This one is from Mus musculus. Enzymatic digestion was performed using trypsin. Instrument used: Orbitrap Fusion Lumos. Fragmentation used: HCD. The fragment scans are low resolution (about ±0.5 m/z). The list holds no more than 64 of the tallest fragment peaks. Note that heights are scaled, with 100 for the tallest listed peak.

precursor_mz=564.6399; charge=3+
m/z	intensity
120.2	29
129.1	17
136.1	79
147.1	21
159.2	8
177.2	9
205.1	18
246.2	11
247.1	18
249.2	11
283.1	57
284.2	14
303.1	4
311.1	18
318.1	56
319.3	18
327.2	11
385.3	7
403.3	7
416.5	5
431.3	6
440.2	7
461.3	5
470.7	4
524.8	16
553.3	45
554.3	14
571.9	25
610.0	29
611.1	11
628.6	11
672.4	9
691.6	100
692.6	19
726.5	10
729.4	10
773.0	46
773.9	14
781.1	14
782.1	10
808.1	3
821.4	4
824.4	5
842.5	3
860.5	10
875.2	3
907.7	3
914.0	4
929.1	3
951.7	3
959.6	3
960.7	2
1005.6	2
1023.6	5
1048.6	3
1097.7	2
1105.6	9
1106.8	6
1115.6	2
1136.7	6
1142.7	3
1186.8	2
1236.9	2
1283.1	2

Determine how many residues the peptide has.
The peptide has 14 residues.

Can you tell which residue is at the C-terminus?
K, lysine.

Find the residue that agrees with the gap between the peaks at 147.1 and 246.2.
The gap equals 99.1 and corresponds to valine (V), which has a residue mass of 99.1.

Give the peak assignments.
691.6: y12++ | 136.1: imm(Y) | 283.1: a2+ | 318.1: y8+++ | 773.0: y13++ | 553.3: y10++ | 120.2: imm(F) | 610.0: y11++ | 147.1: y1+ | 311.1: b2+ | 129.1: y1-H2O+ | 524.8: y9++ | 246.2: y2+ | 1105.6: y10+ | 461.3: y12+++ | 951.7: y8+ | 1048.6: y9+

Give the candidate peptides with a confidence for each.
* FYYLGPFKDTTIVK - confident, 99%

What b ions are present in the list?
b2.